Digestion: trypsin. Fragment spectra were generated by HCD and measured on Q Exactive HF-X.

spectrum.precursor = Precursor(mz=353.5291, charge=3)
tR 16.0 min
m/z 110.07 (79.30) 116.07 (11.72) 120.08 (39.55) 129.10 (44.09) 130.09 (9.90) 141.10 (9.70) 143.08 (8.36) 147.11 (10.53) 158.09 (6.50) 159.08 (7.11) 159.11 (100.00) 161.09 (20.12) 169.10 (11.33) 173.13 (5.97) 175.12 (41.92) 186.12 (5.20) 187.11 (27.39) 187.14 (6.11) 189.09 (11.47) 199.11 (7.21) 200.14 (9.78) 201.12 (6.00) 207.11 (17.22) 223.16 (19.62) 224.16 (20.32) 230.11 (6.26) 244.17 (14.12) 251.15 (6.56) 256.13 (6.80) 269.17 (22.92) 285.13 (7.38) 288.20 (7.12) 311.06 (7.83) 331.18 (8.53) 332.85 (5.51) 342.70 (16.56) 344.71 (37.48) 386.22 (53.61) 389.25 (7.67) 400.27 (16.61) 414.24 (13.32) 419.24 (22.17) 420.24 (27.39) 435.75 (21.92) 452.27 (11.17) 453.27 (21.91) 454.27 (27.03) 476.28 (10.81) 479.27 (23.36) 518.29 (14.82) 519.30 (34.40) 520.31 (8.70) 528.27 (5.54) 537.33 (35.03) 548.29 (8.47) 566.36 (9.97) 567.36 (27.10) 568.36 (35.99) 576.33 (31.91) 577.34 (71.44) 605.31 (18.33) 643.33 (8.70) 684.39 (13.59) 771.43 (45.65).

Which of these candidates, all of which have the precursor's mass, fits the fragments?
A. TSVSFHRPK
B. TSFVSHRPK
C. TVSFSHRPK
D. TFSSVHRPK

It is A, TSVSFHRPK. Count of matched b and y ions: 12 for A, 8 for B, 9 for C and 6 for D.

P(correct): 99%
Assigned peaks:
- Imm-H, 110.07
- y6++, 386.22
- y6+, 771.43
- y1-H2O+, 129.10
- Imm-F, 120.08
- y4+, 537.33
- y8++, 479.27
- y4++, 269.17
- y7++, 435.75
- a2+, 161.09
- y3+, 400.27
- y5++, 342.70
- y2+, 244.17
- y5+, 684.39
- b2+, 189.09
- y1+, 147.11
- y1-NH3+, 130.09
- internal SFHR, 528.27